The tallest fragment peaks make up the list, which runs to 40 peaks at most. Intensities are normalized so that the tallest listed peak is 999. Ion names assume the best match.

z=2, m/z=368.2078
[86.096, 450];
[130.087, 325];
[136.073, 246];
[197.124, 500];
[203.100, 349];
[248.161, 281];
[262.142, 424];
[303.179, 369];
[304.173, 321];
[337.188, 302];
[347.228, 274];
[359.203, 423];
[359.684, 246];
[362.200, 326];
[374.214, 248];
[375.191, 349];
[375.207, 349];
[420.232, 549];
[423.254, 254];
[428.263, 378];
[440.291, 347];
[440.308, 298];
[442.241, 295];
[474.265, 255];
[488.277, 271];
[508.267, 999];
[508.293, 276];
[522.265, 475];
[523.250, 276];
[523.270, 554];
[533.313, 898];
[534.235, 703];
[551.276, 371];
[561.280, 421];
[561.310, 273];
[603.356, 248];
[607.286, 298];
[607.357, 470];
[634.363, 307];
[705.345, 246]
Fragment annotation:
y1-NH3 130.087
y2 262.142
y5²⁺ 304.173
p-H2O²⁺ 359.203
b4 375.207
b5 474.265
y4 508.267
y5 607.357
First choice: GAVFVDK
Posterior probability: 0.80
Neutral mass: 734.401 Da

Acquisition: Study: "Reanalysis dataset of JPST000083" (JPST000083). The sample is from Homo sapiens. The sample: strain: 414C2 induced pluripotent stem cell line; material: cells. enzyme=trypsin. Which instrument? TripleTOF 5600.